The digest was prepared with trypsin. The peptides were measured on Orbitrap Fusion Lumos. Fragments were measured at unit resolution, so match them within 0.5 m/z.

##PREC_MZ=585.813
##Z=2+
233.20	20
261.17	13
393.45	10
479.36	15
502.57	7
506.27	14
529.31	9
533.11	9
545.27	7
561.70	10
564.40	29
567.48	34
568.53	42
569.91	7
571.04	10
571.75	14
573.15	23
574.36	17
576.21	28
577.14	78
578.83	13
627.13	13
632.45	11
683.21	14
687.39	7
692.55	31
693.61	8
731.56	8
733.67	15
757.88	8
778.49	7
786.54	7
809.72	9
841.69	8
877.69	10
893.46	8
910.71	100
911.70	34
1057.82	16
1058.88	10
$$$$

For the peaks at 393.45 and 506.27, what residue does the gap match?
Observed difference: 112.82. Matching residue: leucine or isoleucine (L/I). Residue mass: 113.08.

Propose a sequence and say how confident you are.
LFW(diox)DALVFK
Probability correct: 90%

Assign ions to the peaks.
233.20: a(2), 261.17: b(2), 393.45: y(3), 479.36: b(3), 506.27: y(4), 529.31: y(8)^2, 577.14: parent-18^2, 692.55: y(6), 693.61: y(6) iso1, 778.49: b(6), 877.69: b(7), 910.71: y(7), 911.70: y(7) iso1, 1057.82: y(8), 1058.88: y(8) iso1